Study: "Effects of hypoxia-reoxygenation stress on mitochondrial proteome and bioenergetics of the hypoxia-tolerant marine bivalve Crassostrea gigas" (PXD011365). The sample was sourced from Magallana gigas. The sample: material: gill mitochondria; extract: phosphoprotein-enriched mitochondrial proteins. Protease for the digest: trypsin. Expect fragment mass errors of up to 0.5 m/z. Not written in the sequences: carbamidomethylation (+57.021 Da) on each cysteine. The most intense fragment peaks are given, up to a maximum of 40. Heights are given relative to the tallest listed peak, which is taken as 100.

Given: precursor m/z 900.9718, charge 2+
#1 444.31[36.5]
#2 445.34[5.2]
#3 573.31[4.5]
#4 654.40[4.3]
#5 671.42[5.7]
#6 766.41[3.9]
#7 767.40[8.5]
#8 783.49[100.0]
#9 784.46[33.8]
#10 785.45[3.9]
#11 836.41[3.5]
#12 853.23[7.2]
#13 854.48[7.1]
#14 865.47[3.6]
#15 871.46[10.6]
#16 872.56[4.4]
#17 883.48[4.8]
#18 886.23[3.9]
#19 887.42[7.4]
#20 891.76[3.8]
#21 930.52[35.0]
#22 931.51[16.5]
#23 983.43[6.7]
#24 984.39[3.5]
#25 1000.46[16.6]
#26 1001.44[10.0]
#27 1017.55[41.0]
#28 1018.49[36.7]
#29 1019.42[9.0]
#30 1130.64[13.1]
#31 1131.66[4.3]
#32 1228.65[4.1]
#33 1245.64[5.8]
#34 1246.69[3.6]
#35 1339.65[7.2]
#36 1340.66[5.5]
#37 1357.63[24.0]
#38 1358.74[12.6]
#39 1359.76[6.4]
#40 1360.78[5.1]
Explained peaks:
m/z 444.31: y4
m/z 573.31: y5 +E
m/z 783.49: y7 +PL
m/z 930.52: y8 +F
m/z 1017.55: y9 +S
m/z 1130.64: y10 +L
m/z 1245.64: y11 +D
m/z 865.47: y16^2+
m/z 871.46: b9
m/z 1357.63: b13
m/z 654.40: b7-17
m/z 767.40: b8-17
m/z 854.48: b9-17
m/z 1000.46: b10-18
m/z 1339.65: b13-18
m/z 445.34: y4 13C
m/z 872.56: b9 13C
m/z 931.51: y8 13C
m/z 1131.66: y10 13C
m/z 1246.69: y11 13C
m/z 1358.74: b13 13C
Best candidate: ALADANDLSFPLEPLSK
Confidence: high, 99%
PTMs: none; Chemical formula: C81H129N19O27; Theoretical neutral mass: 1799.9305 Da; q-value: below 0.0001; Precursor neutral mass: 1799.929 Da; Residues whose order the peaks leave open: L2-N6, P11-L12, P14-K17